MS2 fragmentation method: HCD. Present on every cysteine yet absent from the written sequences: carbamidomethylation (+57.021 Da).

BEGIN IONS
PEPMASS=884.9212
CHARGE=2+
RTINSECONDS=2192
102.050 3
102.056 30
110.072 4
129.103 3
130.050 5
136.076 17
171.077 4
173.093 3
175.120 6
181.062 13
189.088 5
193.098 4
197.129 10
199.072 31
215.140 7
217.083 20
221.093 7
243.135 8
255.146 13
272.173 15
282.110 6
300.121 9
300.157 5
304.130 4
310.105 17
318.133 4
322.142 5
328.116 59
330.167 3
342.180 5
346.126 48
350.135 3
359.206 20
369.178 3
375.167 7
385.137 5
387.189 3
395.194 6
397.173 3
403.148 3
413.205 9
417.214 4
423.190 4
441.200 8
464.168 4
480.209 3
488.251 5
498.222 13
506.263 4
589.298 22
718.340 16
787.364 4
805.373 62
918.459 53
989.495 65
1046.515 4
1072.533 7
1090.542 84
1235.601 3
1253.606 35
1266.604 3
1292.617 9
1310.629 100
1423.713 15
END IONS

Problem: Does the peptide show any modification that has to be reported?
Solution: Nope.

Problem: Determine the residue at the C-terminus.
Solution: R (arginine).

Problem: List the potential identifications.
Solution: ESEIGYTALSETESPR [99%]

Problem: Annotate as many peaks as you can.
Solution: 102.056 = a1+, 136.076 = imm. Y, 173.093 = TA internal, 175.120 = y1+, 189.088 = a2+, 193.098 = GY-CO internal, 199.072 = b2-H2O+, 215.140 = EI-CO internal, 217.083 = b2+, 221.093 = GY internal, 243.135 = EI internal, 255.146 = y2-NH3+, 272.173 = y2+, 300.157 = EIG internal, 304.130 = GYT-H2O internal, 318.133 = a3+, 322.142 = GYT internal, 328.116 = b3-H2O+, 330.167 = SEI internal, 342.180 = y3-NH3+, 346.126 = b3+, 359.206 = y3+, 387.189 = SEIG internal, 441.200 = b4-H2O+, 488.251 = y4+, 498.222 = b5-H2O+, 589.298 = y5+, 718.340 = y6+, 787.364 = y7-H2O+, 805.373 = y7+, 918.459 = y8+, 989.495 = y9+, 1072.533 = y10-H2O+, 1090.542 = y10+, 1235.601 = y11-H2O+, 1253.606 = y11+, 1292.617 = y12-H2O+, 1310.629 = y12+, 1423.713 = y13+

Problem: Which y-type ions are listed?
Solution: y1, y2, y3, y4, y5, y6, y7, y8, y9, y10, y11, y12 and y13.

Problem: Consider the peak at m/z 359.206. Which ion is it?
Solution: You are looking at y3+ at m/z 359.206, which corresponds to the last 3 residues (SPR), charge 1+.

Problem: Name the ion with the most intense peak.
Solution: mz=1310.629; ion=y12+; description=the last 12 residues (GYTALSETESPR), charge 1+